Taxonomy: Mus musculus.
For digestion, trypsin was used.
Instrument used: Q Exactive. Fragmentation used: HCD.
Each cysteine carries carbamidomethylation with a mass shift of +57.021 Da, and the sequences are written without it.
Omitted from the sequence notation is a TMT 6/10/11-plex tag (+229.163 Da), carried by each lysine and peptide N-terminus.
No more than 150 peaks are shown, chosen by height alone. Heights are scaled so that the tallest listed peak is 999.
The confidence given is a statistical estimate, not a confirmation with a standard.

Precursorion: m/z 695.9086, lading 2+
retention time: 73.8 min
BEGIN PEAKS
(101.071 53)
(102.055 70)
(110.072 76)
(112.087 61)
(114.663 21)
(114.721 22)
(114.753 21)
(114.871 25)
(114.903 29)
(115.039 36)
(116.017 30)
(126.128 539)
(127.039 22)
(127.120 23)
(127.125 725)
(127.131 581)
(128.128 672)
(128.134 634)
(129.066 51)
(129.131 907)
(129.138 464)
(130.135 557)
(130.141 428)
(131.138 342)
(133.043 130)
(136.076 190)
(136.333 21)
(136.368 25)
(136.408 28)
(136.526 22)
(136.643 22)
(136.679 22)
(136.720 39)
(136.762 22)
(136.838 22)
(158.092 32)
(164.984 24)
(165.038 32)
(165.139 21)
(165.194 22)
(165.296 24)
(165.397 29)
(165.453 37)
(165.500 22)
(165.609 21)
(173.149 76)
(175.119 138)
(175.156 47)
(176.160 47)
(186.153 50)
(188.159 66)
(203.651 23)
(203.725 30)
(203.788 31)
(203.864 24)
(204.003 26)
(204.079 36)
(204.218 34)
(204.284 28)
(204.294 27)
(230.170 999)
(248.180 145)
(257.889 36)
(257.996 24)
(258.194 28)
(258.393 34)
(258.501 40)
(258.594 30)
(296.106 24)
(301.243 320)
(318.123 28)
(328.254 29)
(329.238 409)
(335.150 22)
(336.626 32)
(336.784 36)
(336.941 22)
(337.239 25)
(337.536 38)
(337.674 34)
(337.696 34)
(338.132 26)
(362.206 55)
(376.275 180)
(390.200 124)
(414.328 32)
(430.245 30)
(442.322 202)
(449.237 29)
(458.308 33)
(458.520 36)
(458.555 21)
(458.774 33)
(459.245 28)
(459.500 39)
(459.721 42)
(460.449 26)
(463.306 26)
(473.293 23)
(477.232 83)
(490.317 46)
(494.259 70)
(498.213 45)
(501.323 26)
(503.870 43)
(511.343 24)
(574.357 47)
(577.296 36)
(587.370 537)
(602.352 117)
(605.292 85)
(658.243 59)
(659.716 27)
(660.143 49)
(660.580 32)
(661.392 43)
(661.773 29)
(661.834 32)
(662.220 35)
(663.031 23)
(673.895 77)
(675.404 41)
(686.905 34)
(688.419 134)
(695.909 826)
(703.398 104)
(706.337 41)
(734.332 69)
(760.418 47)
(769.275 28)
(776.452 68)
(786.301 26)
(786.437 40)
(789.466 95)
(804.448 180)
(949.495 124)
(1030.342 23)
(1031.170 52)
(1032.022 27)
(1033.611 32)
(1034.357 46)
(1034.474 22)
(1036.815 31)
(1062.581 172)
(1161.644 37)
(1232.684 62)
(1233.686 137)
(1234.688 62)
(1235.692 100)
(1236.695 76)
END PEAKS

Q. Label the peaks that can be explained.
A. y_1 +K at 376.28, y_2 +N at 490.32, y_3 +P at 587.37, y_4 +T at 688.42, y_5 +T at 789.47, y_6 +C at 949.50, y_7 +L at 1062.58, b_1 +V at 329.24, b_2 +L at 442.32, b_3 +C at 602.35, b_4 +T at 703.40, b_5 +T at 804.45, y_2-NH3 at 473.29, b_5-H2O at 786.44, a_1 at 301.24, a_2 at 414.33, a_3 at 574.36, a_4 at 675.40, a_5 at 776.45, parent-H2O++ at 686.91, parent++ at 695.91, imm(C(cam)) at 133.04, tag ion at 230.17, reporter at 126.13, reporter at 127.12, reporter at 127.13, reporter at 127.13, reporter at 128.13, reporter at 128.13, reporter at 129.13, reporter at 129.14, reporter at 130.14, reporter at 130.14, reporter at 131.14

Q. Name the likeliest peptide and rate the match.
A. {"VLCTTPNK": "99%"}

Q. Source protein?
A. Motile sperm domain-containing protein 1 (Mospd1, Q8VEL0), residues 52 to 59.

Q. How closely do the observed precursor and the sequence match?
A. A theoretical m/z of 695.9101 puts the error at -2.1 ppm.

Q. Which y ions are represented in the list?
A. y1, y2, y3, y4, y5, y6 and y7.

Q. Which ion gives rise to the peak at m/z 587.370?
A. The annotation at m/z 587.370 is y_3, which stands for the last 3 residues (PNK), charge 1+.